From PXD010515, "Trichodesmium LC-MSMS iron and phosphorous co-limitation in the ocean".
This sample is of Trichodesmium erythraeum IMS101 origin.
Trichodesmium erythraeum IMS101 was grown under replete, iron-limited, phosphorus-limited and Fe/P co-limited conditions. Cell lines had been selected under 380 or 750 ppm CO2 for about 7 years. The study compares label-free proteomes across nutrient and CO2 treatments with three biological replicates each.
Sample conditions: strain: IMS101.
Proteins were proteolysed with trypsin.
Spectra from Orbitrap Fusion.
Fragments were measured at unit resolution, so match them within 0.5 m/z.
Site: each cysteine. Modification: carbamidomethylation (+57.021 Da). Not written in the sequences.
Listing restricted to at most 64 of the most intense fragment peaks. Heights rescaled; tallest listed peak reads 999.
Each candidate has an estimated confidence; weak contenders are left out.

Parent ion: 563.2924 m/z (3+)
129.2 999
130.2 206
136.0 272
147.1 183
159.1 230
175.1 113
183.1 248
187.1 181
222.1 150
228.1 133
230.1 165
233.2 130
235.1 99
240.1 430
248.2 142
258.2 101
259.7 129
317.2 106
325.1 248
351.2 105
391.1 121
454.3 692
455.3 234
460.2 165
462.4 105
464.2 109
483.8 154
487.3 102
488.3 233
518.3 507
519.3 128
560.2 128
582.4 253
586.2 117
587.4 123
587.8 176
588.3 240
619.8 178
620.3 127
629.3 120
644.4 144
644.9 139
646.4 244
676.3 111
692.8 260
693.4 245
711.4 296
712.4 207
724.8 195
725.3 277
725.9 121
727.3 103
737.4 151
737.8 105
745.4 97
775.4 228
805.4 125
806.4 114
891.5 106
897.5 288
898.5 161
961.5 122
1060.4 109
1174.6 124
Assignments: y1 at 175.1, y4 at 518.3, y5 at 646.4, y6 at 775.4, y7 at 961.5, y9^2 at 619.8, y10^2 at 676.3, y11^2 at 725.3, y11^3 at 483.8, b2 at 240.1, b6 at 727.3, b9^3 at 391.1, y5-NH3 at 629.3, b2-H2O at 222.1, immonium Y at 136.0, immonium W at 159.1, y4 iso1 at 519.3
Candidates:
1) [Gln->pyro-Glu]-QKPLNYWEKPVM[Oxidation]R - almost certain, 99%
PTMs: cyclisation to pyroglutamate on the N-terminus and oxidation on M12
Formula: C78H118N20O20S
Calculated monoisotopic mass: 1686.8552 Da
Precursor mass error: +0.1 ppm
Backbone bonds with an ion: 8 of 12
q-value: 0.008
Organism: Trichodesmium erythraeum
Measured neutral mass: 1686.855 Da
Stretches of unproven order: Q1-K2, N5-Y6, P10-M12